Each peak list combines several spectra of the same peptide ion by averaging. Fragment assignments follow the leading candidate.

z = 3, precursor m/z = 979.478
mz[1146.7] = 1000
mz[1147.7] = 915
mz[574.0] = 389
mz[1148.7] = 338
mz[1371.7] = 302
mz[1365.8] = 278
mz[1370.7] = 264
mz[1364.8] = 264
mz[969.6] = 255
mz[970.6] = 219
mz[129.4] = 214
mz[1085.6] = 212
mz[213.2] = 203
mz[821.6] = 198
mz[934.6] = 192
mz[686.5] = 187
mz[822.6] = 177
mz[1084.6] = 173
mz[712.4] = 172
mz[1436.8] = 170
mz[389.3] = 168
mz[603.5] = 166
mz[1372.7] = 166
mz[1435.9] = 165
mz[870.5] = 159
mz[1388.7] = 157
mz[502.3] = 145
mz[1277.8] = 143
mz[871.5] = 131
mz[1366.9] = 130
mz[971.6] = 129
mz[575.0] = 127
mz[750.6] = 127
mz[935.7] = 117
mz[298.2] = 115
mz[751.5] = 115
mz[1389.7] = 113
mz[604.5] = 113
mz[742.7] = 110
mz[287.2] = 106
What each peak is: b3 = 298.2, y4 = 389.3, y5 = 502.3, y11(2+) = 574.0, y6 = 603.5, b7 = 712.4, y22(3+) or b15-H2O(2+) = 742.7, y7 = 750.6, y8 = 821.6, b9 = 870.5, y9 = 934.6, y9 M+1 = 935.7, b10 = 969.6, b11 = 1084.6, y11 = 1146.7, y11 M+1 = 1147.7, y12 = 1277.8, y13 = 1364.8, y13 M+1 = 1365.8, b14-H2O = 1370.7, b14 = 1388.7, b14 M+1 = 1389.7, y14 = 1435.9, y14 M+1 = 1436.8
Likeliest peptide: LPSPMGESAVDC(+57.02)GSLASMPDIAFTIGGKK
Probability: 0.99
Runners-up: n/a
Matched intensity: 67%; Bond coverage: 16 of 28; Order not fixed by the main ion series: L1-S3, P4-E7, S8-A9, C12-S14, P19-D20, G26-K29

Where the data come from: Origin (species): Zea mays. Peptides were fragmented with HCD. Low-resolution MS/MS; allow 0.5 m/z on fragment masses.